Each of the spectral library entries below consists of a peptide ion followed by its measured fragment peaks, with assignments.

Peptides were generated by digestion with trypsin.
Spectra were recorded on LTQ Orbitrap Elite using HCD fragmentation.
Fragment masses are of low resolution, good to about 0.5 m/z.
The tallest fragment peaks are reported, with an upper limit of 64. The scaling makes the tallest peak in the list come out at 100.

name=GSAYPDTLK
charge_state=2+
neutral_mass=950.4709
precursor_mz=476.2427
m/z | relative abundance | Ion
808.48 | 5 | y(7) iso1
807.47 | 12 | y(7)
749.34 | 3 | 
748.41 | 4 | 
737.44 | 6 | y(6) iso1
736.45 | 16 | y(6)
684.39 | 4 | 
632.52 | 5 | 
631.30 | 8 | 
624.22 | 5 | 
623.27 | 3 | 
588.30 | 4 | 
587.30 | 21 | 
574.35 | 25 | y(5) iso1
573.40 | 100 | y(5)
558.99 | 3 | 
556.31 | 3 | 
555.34 | 12 | y(5)-H2O
490.31 | 4 | 
487.36 | 3 | 
486.29 | 8 | 
467.34 | 10 | precursor-H2O^2
458.38 | 4 | 
445.21 | 8 | 
443.90 | 7 | 
427.32 | 6 | 
409.20 | 3 | 
368.99 | 11 | y(6)^2
364.76 | 12 | 
361.29 | 20 | y(3)
350.93 | 16 | 
334.11 | 6 | 
333.09 | 4 | 
316.18 | 4 | 
314.13 | 4 | 
299.18 | 5 | 
296.13 | 3 | 
295.13 | 4 | 
294.25 | 9 | 
287.23 | 11 | y(5)^2
263.10 | 3 | 
260.24 | 5 | y(2)
235.13 | 5 | 
221.11 | 5 | 
216.12 | 8 | b(3)
207.13 | 15 | 
201.20 | 4 | 
199.15 | 4 | 
198.10 | 36 | b(3)-H2O
183.10 | 3 | 
175.11 | 7 | 
173.11 | 4 | 
153.06 | 6 | 
147.12 | 8 | y(1)
145.08 | 9 | b(2)
137.09 | 4 | 
136.07 | 59 | immonium Y
130.08 | 5 | y(1)-NH3
129.15 | 5 | y(1)-H2O
127.09 | 3 | b(2)-H2O
117.09 | 8 | a(2)
115.06 | 3 | 
104.01 | 5 | 
99.02 | 6 | 
END
Match probability: 99%

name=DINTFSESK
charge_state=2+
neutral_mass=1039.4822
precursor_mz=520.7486
m/z | relative abundance | Ion
936.50 | 2 | 
935.58 | 2 | 
927.43 | 2 | 
813.43 | 17 | y(7) iso1
812.41 | 48 | y(7)
796.40 | 4 | y(7)-NH3 iso1
795.40 | 14 | y(7)-NH3
794.43 | 8 | y(7)-H2O
765.40 | 3 | 
764.40 | 10 | 
708.41 | 1 | 
700.39 | 4 | 
699.38 | 4 | y(6) iso1
698.42 | 17 | y(6)
618.38 | 3 | 
617.36 | 14 | 
598.24 | 3 | y(5) iso1
597.36 | 15 | y(5)
561.26 | 2 | 
518.30 | 17 | 
512.43 | 2 | 
488.96 | 5 | 
464.40 | 4 | 
461.27 | 2 | 
451.19 | 3 | y(4) iso1
450.24 | 11 | y(4)
444.19 | 2 | 
432.27 | 4 | y(4)-H2O
426.24 | 2 | 
424.22 | 6 | 
415.11 | 2 | 
398.91 | 2 | 
397.91 | 11 | y(7)-H2O^2
390.27 | 3 | 
382.83 | 3 | 
375.32 | 2 | 
363.17 | 3 | y(3)
350.80 | 3 | 
346.05 | 2 | 
345.12 | 3 | y(3)-H2O
343.13 | 3 | b(3)
311.07 | 3 | 
300.03 | 2 | 
282.10 | 2 | 
281.11 | 2 | 
277.21 | 4 | 
249.17 | 8 | 
247.14 | 2 | 
234.26 | 8 | y(2)
230.08 | 3 | 
229.15 | 14 | b(2)
228.22 | 2 | 
219.11 | 2 | 
216.12 | 5 | y(2)-H2O
202.15 | 7 | 
201.20 | 100 | a(2)
188.11 | 2 | 
183.18 | 3 | 
156.06 | 2 | 
147.10 | 2 | 
141.12 | 2 | 
136.06 | 4 | 
129.12 | 2 | 
120.06 | 1 | 
END
Match probability: 99%

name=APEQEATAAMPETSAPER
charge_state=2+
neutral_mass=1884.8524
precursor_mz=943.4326
m/z | relative abundance | Ion
1718.88 | 10 | y(16) iso1
1717.81 | 12 | y(16)
1460.80 | 23 | y(14)
1332.78 | 25 | y(13) iso1
1331.72 | 50 | y(13)
1261.61 | 37 | y(12) iso1
1260.67 | 62 | y(12)
1213.77 | 13 | 
1160.62 | 22 | y(11) iso1
1159.60 | 54 | y(11)
1099.67 | 10 | 
1098.75 | 25 | 
1089.58 | 26 | y(10) iso1
1088.59 | 80 | y(10)
1018.46 | 10 | y(9) iso1
1017.55 | 63 | y(9)
994.52 | 13 | 
934.56 | 31 | precursor-H2O^2
887.43 | 31 | y(8) iso1
886.50 | 100 | y(8)
869.56 | 25 | b(9)
862.17 | 14 | 
848.47 | 22 | 
847.54 | 18 | 
807.39 | 16 | 
803.21 | 11 | 
798.40 | 19 | b(8)
794.18 | 13 | 
780.34 | 11 | b(8)-H2O
758.68 | 11 | 
752.43 | 13 | 
746.11 | 10 | 
735.37 | 10 | 
729.03 | 10 | 
727.23 | 26 | 
725.00 | 10 | 
720.83 | 11 | 
714.15 | 10 | 
709.39 | 20 | b(7)-H2O
700.07 | 11 | 
695.27 | 12 | 
662.51 | 12 | 
660.00 | 19 | 
638.46 | 13 | 
628.62 | 11 | 
626.38 | 20 | b(6)
621.59 | 14 | 
618.19 | 14 | 
611.49 | 10 | 
598.38 | 10 | a(6)
580.92 | 11 | 
559.23 | 14 | y(5)
555.27 | 31 | b(5)
527.23 | 14 | a(5)
497.73 | 10 | 
484.18 | 18 | 
483.28 | 10 | 
445.22 | 11 | 
426.24 | 16 | b(4)
411.17 | 11 | 
401.20 | 23 | y(3)
355.15 | 29 | 
298.16 | 13 | b(3)
265.16 | 24 | 
END
Match probability: 99%

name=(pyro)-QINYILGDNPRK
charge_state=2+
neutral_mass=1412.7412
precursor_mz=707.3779
m/z | relative abundance | Ion
1075.70 | 4 | y(9)
1025.62 | 7 | 
914.61 | 6 | 
913.58 | 21 | y(8) iso1
912.58 | 35 | y(8)
878.53 | 10 | 
877.52 | 4 | 
801.49 | 10 | 
800.50 | 42 | y(7) iso1
799.52 | 98 | y(7)
782.46 | 6 | y(7)-NH3
765.48 | 8 | 
764.50 | 15 | 
763.45 | 20 | 
699.58 | 5 | 
688.29 | 5 | 
687.39 | 26 | y(6) iso1
686.36 | 71 | y(6)
671.39 | 10 | 
669.34 | 6 | y(6)-NH3
668.47 | 5 | y(6)-H2O
667.37 | 4 | 
666.32 | 8 | 
629.44 | 7 | y(5)
616.32 | 7 | b(5) iso1
615.31 | 19 | b(5)
595.53 | 7 | y(10)^2
587.30 | 4 | a(5)
580.40 | 4 | 
579.43 | 5 | 
570.32 | 10 | 
558.36 | 8 | 
515.29 | 9 | y(4) iso1
514.35 | 22 | y(4)
504.25 | 5 | 
503.25 | 14 | b(4) iso1
502.24 | 64 | b(4)
501.27 | 7 | 
475.16 | 13 | 
474.20 | 50 | a(4)
458.23 | 6 | 
457.25 | 28 | y(8)^2
456.51 | 10 | 
453.18 | 5 | 
400.26 | 16 | y(3)
383.22 | 7 | y(3)-NH3
382.38 | 5 | 
374.18 | 6 | 
340.20 | 12 | 
339.20 | 100 | b(3)
327.18 | 6 | 
311.15 | 5 | a(3)
278.04 | 5 | 
277.19 | 5 | 
261.11 | 7 | 
250.13 | 8 | 
244.05 | 5 | 
233.17 | 8 | 
225.13 | 12 | b(2)
199.12 | 6 | 
197.14 | 9 | a(2)
169.12 | 5 | 
136.11 | 22 | immonium Y
129.22 | 5 | 
END
Match probability: 99%

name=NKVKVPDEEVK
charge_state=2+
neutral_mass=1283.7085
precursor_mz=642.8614
m/z | relative abundance | Ion
1138.70 | 20 | b(10)
1043.60 | 30 | y(9) iso1
1042.64 | 55 | y(9)
1039.58 | 12 | b(9)
944.62 | 28 | y(8) iso1
943.60 | 79 | y(8)
822.47 | 25 | 
821.41 | 11 | 
815.47 | 30 | y(7)
788.43 | 14 | 
717.37 | 11 | y(6) iso1
716.42 | 51 | y(6)
693.35 | 13 | 
672.84 | 12 | 
637.18 | 12 | 
634.57 | 100 | 
633.75 | 25 | 
629.42 | 14 | 
625.43 | 41 | 
599.12 | 13 | 
595.39 | 12 | 
594.34 | 56 | 
593.62 | 47 | 
591.18 | 17 | 
586.38 | 11 | 
585.61 | 35 | 
579.48 | 15 | 
578.43 | 24 | 
576.33 | 19 | 
570.21 | 14 | 
569.39 | 23 | b(5)
561.49 | 25 | 
555.58 | 18 | 
552.37 | 14 | 
551.33 | 16 | b(5)-H2O
543.79 | 16 | 
531.07 | 12 | 
527.28 | 22 | 
522.73 | 13 | 
521.82 | 14 | y(9)^2
520.52 | 12 | b(9)^2
519.13 | 24 | 
512.01 | 13 | 
504.32 | 11 | y(4)
480.09 | 13 | 
470.65 | 12 | 
434.78 | 11 | 
433.12 | 11 | 
402.65 | 17 | 
343.17 | 14 | 
342.27 | 80 | b(3)
332.11 | 22 | 
314.94 | 12 | 
314.11 | 16 | 
283.42 | 16 | 
249.07 | 11 | 
246.18 | 19 | y(2)
244.08 | 13 | 
243.10 | 41 | b(2)
231.01 | 12 | 
226.09 | 31 | b(2)-NH3
147.11 | 26 | y(1)
130.05 | 12 | 
129.12 | 34 | y(1)-H2O
END
Match probability: 99%